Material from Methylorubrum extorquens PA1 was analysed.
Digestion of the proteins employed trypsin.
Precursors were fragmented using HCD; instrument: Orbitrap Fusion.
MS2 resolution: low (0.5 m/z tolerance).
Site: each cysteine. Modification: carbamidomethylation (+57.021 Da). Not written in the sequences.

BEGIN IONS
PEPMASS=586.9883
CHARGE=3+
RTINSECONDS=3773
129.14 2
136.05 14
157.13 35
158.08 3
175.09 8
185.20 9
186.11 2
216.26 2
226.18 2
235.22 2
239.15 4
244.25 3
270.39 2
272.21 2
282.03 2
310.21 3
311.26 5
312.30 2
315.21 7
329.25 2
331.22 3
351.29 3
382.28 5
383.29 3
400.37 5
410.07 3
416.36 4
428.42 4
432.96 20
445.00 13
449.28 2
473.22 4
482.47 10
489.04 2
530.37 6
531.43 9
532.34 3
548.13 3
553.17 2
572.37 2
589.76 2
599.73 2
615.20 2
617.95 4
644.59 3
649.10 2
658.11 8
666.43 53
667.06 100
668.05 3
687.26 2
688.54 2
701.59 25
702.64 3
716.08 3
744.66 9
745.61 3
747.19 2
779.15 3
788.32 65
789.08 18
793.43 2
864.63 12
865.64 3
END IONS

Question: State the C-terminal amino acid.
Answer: Arginine, i.e. R.

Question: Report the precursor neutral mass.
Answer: Take the m/z, subtract 1.00728, multiply what remains by 3, and you get 1757.943 Da.

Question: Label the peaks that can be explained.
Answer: y1 175.09, y2 331.22, y11^2 617.95, y12^2 666.43, y12^3 445.00, y13^2 716.08, y14^2 744.66, y15^2 788.32, b2 185.20, b3 272.21, b4 329.25, b5 428.42, b4-H2O 311.26, a3 244.25, a2 or y1-H2O 157.13

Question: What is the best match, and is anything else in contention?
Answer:
- ALSGVPGTFEIVAGERR, probability 0.99

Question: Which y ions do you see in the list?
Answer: y1, y2, y11, y12, y13, y14 and y15.

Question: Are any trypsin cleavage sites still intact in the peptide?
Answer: 1, on the C-terminal side of R16.

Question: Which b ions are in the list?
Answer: b2, b3, b4 and b5.

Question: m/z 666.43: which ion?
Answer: The signal at m/z 666.43 is annotated y12^2: the last 12 residues (PGTFEIVAGERR), charge 2+.